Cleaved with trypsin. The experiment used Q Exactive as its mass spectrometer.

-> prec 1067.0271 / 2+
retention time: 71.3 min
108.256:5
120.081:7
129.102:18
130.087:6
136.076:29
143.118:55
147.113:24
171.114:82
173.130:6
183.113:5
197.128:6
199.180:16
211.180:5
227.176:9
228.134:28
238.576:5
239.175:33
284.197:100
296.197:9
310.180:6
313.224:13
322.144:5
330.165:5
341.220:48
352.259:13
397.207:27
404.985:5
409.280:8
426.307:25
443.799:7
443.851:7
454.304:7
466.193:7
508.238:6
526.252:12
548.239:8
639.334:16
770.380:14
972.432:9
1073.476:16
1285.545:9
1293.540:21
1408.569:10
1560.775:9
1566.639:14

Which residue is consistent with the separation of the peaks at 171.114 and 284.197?
A gap of 113.083 fits leucine or isoleucine (L/I), residue mass 113.084.

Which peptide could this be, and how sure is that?
GILIGLGTDGYTSDMLESYK, 0.99

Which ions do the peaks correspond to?
y1-H2O 129.102
y1-NH3 130.087
immonium Y 136.076
a2 143.118
y1 147.113
b2 171.114
internal-IL-CO 199.180
internal-IL 227.176
internal-GLG 228.134
b3 284.197
y2 310.180
internal-LES 330.165
internal-IGLG 341.220
y3 397.207
a5 426.307
b5 454.304
y4-H2O 508.238
y4 526.252
y5 639.334
y6 770.380
y8 972.432
y9 1073.476
y12 1408.569
y14 1566.639

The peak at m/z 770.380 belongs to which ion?
That's y6 at m/z 770.380, in other words the last 6 residues (MLESYK), charge 1+.

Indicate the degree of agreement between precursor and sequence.
The error is +2.3 ppm relative to the theoretical m/z of 1067.0246.

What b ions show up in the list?
b2, b3 and b5.

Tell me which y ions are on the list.
y1, y2, y3, y4, y5, y6, y8, y9, y12 and y14.